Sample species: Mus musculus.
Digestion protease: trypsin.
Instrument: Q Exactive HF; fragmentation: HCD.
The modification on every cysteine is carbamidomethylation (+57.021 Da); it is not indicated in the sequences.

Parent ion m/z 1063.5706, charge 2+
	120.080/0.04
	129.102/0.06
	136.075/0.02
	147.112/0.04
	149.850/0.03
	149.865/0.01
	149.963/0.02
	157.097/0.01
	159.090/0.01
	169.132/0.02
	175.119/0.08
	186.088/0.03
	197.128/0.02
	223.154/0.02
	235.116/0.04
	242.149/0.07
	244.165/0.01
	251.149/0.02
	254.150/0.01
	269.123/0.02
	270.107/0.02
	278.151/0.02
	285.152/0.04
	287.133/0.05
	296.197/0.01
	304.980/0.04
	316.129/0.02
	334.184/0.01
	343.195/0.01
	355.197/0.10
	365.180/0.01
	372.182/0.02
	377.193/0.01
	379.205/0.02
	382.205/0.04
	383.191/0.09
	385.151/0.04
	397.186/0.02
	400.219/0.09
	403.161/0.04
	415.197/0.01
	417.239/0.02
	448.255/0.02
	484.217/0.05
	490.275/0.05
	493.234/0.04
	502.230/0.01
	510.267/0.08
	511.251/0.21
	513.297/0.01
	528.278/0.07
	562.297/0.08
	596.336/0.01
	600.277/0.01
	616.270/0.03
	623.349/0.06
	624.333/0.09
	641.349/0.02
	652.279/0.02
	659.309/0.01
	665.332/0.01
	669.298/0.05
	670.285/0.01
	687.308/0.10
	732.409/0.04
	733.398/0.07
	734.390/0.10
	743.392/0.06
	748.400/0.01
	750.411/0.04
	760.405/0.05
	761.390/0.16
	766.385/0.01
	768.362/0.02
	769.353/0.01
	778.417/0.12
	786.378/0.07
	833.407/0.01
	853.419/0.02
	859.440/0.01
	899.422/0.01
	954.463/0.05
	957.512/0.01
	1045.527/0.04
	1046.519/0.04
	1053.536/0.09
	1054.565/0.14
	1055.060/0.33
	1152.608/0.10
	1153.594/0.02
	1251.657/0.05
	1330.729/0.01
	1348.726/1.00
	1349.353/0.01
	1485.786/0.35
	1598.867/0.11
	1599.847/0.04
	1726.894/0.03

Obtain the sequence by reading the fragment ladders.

Precursor m/z 1063.5706, charge 2+, neutral mass 2125.127 Da.

The y ions, taken from the C-terminus, build up from water plus a proton (19.018):
y1 175.119: +156.101 = R
y3 377.193: +202.074 = a gap consistent with A + M, or D + S
y4 490.275: +113.082 = L/I
y6 766.385: +276.110 = a gap consistent with E + F
y7 853.419: +87.034 = S
y8 954.463: +101.044 = T
y9 1053.536: +99.073 = V
y10 1152.608: +99.072 = V
y11 1251.657: +99.049 = V
y12 1348.726: +97.069 = P
y13 1485.786: +137.060 = H
y14 1598.867: +113.081 = L/I
From the end of the y ladder to the whole peptide (MH+): 527.27 = a gap (residues unknown)

With a proton (1.007) as the starting point, the b ladder from the N-terminus reads:
b2 186.088: +185.081 = a gap consistent with A + N, or G + Q
b3 287.133: +101.045 = T
b4 400.219: +113.086 = L/I
b5 528.278: +128.059 = Q
b6 641.349: +113.071 = L/I
b7 778.417: +137.068 = H

So far the sequence reads (185.081 Da)TLQLHPVVVTS(276.110 Da)L(202.074 Da)R, with masses in place of the unread parts. Each L may be isoleucine.

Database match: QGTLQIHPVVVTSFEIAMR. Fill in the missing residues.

- QG: calculated 185.080, observed 185.081
- FE: calculated 276.111, observed 276.110
- AM: calculated 202.078, observed 202.074
Total: 2125.135 Da calculated, 2125.127 Da from the precursor.

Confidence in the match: confident, 99%
Matched peaks: immonium F (120.08), int PV-CO (169.13), y1 (175.12), b2 (186.09), int PV (197.13), int IH-CO (223.15), int HP (235.12), int LQ (242.15), int IH (251.15), b3-H2O (269.12), b3-NH3 (270.11), b3 (287.13), int PVV (296.20), int HPV (334.18), int TLQ (343.20), y3 (377.19), int QIH (379.21), b4-H2O (382.21), b4-NH3 (383.19), b4 (400.22), y4 (490.28), b5-H2O (510.27), b5-NH3 (511.25), b5 (528.28), b6-H2O (623.35), b6-NH3 (624.33), b6 (641.35), y13-H2O 2+ (734.39), y13 2+ (743.39), b7-H2O (760.41), b7-NH3 (761.39), y6 (766.39), b7 (778.42), y7 (853.42), y8 (954.46), b9-NH3 (957.51), y9 (1053.54), precursor-H2O 2+ (1054.57), precursor-NH3 2+ (1055.06), y10 (1152.61), y11 (1251.66), y12-H2O (1330.73), y12 (1348.73), y13 (1485.79), y14 (1598.87)